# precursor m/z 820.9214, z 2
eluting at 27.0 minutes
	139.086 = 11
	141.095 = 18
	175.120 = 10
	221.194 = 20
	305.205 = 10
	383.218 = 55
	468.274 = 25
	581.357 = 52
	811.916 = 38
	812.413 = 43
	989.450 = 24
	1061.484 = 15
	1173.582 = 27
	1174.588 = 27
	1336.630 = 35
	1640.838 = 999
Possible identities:
1) [iTRAQ8plex]-YLATASTMDHAR (prob. 90%)
Molecular formula: C63[13C]7H113N20[15N]O22S
Monoisotopic mass: 1639.8295 Da
Share of listed intensity explained: 92%
Protein match: Myelin basic protein (Mbp, P04370)
Protein positions: 146-157
Taxon: Mus musculus
Measured neutral mass: 1639.828 Da
Residues the ladder does not order: T4-D9, H10-A11
Peak assignments:
mz,ion
175.120,y1
383.218,y3
468.274,b1
581.357,b2
811.916,p-H2O^2+
812.413,p-NH3^2+
989.450,y9
1173.582,y11
1174.588,y11 isotope
1640.838,p

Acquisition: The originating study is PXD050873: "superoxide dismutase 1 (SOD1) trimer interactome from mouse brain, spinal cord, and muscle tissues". The biological material was derived from Mus musculus. Proteolysis was carried out with trypsin. Run on 5800 TOF/TOF.